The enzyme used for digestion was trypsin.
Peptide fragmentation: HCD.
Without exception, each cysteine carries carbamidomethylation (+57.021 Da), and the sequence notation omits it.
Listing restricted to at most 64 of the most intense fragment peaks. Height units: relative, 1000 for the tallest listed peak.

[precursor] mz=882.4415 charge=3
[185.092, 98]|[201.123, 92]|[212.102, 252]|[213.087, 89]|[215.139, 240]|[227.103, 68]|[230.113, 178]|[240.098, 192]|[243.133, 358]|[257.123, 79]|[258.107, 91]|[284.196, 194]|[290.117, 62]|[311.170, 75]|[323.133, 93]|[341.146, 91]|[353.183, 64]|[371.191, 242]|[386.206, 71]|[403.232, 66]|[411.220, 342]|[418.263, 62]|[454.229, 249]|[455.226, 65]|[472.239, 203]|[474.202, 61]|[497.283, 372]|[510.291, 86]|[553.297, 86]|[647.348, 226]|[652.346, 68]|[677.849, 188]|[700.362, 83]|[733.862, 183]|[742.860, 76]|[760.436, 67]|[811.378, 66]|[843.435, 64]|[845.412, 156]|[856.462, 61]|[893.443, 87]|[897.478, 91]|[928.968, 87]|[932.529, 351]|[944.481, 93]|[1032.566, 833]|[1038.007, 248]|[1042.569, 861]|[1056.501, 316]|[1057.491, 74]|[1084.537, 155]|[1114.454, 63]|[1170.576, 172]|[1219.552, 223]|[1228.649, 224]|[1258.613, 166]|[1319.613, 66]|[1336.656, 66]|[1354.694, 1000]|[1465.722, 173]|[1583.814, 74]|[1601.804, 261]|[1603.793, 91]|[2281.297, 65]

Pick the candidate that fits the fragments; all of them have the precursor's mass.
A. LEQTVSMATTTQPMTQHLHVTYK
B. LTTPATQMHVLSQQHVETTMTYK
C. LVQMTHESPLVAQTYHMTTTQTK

LEQTVSMATTTQPMTQHLHVTYK, choice A. Matched b and y ions by option: 14 for A, 2 for B and 0 for C.

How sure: secure
Interpreted peaks: 411.220 [y(3)] | 510.291 [y(4)] | 647.348 [y(5)] | 760.436 [y(6)] | 897.478 [y(7)] | 1354.694 [y(11)] | 677.849 [y(11)^2+] | 1583.814 [y(13)] | 893.443 [y(15)^2+] | 928.968 [y(16)^2+] | 1038.007 [y(18)^2+] | 243.133 [b(2)] | 371.191 [b(3)] | 472.239 [b(4)] | 1465.722 [y(12)-17] | 353.183 [b(3)-18] | 454.229 [b(4)-18] | 553.297 [b(5)-18] | 215.139 [a(2)] | 290.117 [int. SMA]